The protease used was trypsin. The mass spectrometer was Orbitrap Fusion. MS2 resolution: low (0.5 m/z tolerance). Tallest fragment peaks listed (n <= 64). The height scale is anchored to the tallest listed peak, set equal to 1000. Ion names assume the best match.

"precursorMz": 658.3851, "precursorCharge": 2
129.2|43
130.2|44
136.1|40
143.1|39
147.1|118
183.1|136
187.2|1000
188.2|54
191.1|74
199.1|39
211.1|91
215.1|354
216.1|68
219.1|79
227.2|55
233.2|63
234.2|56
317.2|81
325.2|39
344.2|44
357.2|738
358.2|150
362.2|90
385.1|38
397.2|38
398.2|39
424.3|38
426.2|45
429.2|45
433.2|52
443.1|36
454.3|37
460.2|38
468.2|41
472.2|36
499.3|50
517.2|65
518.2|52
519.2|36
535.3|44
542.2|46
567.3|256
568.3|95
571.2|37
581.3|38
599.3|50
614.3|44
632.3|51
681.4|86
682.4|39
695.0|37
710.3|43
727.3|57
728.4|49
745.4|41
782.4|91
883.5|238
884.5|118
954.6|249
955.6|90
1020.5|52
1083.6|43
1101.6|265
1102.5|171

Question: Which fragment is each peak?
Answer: 187.2 is a2, 357.2 is y3, 215.1 is b2, 1101.6 is y10, 567.3 is y5, 954.6 is y9, 883.5 is y8, 1102.5 is y10 isotope, 358.2 is y3 isotope, 884.5 is y8 isotope, 147.1 is y1, 568.3 is y5 isotope, 782.4 is y7, 955.6 is y9 isotope, 362.2 is b3, 681.4 is y6, 433.2 is b4, 344.2 is b3-H2O, 1083.6 is y10-H2O, 682.4 is y6 isotope

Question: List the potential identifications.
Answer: TLFATTNPIPIK - 99%

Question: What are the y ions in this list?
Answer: y1, y3, y5, y6, y7, y8, y9 and y10.

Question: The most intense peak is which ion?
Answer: The ion observed at m/z 187.2 is a2. It represents the first 2 residues (TL), charge 1+, minus CO.

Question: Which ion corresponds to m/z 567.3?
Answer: That's y5 at m/z 567.3, in other words the last 5 residues (PIPIK), charge 1+.